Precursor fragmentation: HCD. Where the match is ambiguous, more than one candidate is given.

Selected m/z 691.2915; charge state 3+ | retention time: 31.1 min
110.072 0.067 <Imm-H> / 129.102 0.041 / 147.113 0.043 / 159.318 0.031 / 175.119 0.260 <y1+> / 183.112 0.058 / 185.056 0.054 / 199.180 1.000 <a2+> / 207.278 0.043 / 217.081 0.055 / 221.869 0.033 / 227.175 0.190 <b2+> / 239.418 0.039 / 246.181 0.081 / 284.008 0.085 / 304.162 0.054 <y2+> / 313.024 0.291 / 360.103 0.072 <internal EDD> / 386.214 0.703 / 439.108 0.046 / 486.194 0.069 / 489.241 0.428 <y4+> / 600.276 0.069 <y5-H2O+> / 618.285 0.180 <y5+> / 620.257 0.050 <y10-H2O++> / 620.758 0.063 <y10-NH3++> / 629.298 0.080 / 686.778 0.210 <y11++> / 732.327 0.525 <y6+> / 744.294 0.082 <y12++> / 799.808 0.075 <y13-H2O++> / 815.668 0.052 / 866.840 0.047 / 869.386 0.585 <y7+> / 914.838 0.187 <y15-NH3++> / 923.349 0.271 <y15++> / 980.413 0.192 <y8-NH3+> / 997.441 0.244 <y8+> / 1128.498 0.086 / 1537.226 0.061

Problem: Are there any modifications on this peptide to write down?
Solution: No, none to report.

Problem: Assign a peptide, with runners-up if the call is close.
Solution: LLDNEDDEMQHNEGQER, 0.99